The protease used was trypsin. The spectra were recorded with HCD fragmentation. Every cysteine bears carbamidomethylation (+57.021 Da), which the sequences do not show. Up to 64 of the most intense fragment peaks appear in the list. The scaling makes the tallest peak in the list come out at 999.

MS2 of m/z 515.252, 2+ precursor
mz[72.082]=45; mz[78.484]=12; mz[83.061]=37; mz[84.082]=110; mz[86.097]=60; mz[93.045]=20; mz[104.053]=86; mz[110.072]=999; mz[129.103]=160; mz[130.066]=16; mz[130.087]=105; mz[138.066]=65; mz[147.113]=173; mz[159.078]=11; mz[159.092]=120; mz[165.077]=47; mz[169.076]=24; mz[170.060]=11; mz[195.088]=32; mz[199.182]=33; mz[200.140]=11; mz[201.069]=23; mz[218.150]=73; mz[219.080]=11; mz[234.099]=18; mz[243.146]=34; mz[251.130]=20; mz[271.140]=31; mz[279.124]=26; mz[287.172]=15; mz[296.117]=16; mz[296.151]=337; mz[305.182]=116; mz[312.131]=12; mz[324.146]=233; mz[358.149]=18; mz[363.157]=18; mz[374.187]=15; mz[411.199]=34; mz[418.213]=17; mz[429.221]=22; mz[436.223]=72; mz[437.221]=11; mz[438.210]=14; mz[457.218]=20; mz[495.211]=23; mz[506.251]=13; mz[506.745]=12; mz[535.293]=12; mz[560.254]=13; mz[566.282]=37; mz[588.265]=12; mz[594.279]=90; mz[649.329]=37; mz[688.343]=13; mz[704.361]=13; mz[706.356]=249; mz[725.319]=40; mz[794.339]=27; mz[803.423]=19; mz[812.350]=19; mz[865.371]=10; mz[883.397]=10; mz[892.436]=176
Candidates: {"HWGGGVMSAK": "99%"}
Modified residues: none; Molecular formula: C45H68N14O12S; Calculated monoisotopic mass: 1028.4862 Da; Matched intensity: 84%; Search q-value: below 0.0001; Observed mass: 1028.489 Da; Residues the ladder does not order: none
Ions assigned: 72.08 is Imm-V, 84.08 is Imm-K-NH3, 104.05 is Imm-M, 110.07 is Imm-H, 129.10 is y1-H2O, 130.09 is y1-NH3, 147.11 is y1, 159.08 is internal SA, 159.09 is Imm-W, 200.14 is y2-H2O, 201.07 is internal MS-H2O, 218.15 is y2, 219.08 is internal MS, 271.14 is internal GGGV, 287.17 is y3-H2O, 296.15 is a2, 305.18 is y3, 324.15 is b2, 358.15 is internal WGGG, 418.21 is y4-H2O, 436.22 is y4, 438.21 is y9-NH3++, 495.21 is b5, 506.25 is parent-H2O++, 535.29 is y5, 566.28 is a6, 594.28 is b6, 649.33 is y7, 688.34 is y8-H2O, 706.36 is y8, 725.32 is b7, 794.34 is b8-H2O, 812.35 is b8, 865.37 is b9-H2O, 883.40 is b9, 892.44 is y9